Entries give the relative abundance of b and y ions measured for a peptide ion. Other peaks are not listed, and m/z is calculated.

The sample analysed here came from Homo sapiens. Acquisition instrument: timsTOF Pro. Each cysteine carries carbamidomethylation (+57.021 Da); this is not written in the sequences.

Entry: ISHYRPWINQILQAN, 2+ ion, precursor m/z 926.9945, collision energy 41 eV
332.156 (0.450) = y3 | 338.182 (0.349) = b3 | 445.241 (0.614) = y4 | 501.246 (0.603) = b4 | 657.347 (0.455) = b5
800.426 (0.333) = y7 | 940.479 (0.444) = b7 | 1053.563 (1.000) = b8 | 1167.606 (0.317) = b9 | 1196.642 (0.370) = y10
1295.664 (0.381) = b10 | 1352.743 (0.815) = y11 | 1408.748 (0.381) = b11

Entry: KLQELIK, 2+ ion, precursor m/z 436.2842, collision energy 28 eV
260.197 (0.041) = y2 | 370.245 (0.330) = b3 | 373.281 (0.504) = y3 | 499.287 (0.374) = b4 | 502.324 (0.748) = y4
612.372 (1.000) = b5 | 630.382 (0.544) = y5 | 725.456 (0.367) = b6 | 743.466 (0.307) = y6

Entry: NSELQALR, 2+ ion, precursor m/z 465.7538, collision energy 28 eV
359.240 (0.180) = y3 | 487.299 (1.000) = y4 | 600.383 (0.688) = y5 | 729.425 (0.828) = y6 | 816.457 (0.647) = y7

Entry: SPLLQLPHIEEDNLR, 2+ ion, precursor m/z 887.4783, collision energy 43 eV
298.176 (0.471) = b3 | 402.246 (0.447) = y3 | 411.260 (0.459) = b4 | 517.273 (0.447) = y4 | 539.319 (0.847) = b5
646.315 (0.312) = y5 | 652.403 (0.453) = b6 | 775.358 (0.565) = y6 | 888.442 (0.212) = y7 | 999.599 (0.494) = b9
1122.554 (1.000) = y9 | 1235.638 (0.459) = y10

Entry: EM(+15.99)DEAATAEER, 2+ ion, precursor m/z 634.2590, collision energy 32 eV
504.241 (0.839) = y4 | 605.289 (0.812) = y5 | 676.326 (1.000) = y6 | 747.363 (0.929) = y7 | 876.406 (0.571) = y8
991.433 (0.688) = y9

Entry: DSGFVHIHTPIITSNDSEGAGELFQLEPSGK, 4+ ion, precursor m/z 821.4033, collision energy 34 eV
388.219 (1.000) = y4 | 453.240 (0.592) = y8^2 | 509.782 (0.496) = y9^2 | 517.262 (0.154) = y5 | 602.809 (0.408) = b11^2
630.346 (0.346) = y6 | 659.351 (0.129) = b12^2 | 758.404 (0.371) = y7 | 867.926 (0.042) = b16^2 | 893.426 (0.242) = b8
905.473 (0.213) = y8 | 1004.474 (0.092) = b19^2 | 1147.599 (0.083) = y10 | 1189.567 (0.317) = b23^2 | 1204.611 (0.275) = b11
1204.621 (0.046) = y11 | 1317.695 (0.038) = b12 | 1332.679 (0.038) = y13

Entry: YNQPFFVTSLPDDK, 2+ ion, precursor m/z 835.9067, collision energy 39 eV
406.172 (0.955) = b3 | 474.219 (0.609) = y4 | 503.225 (0.418) = b4 | 650.293 (0.563) = b5 | 674.336 (1.000) = y6
775.383 (0.773) = y7 | 874.452 (0.527) = y8 | 896.430 (0.509) = b7 | 1021.520 (0.691) = y9 | 1084.510 (0.273) = b9
1168.589 (0.673) = y10 | 1265.641 (0.446) = y11 | 1393.700 (0.636) = y12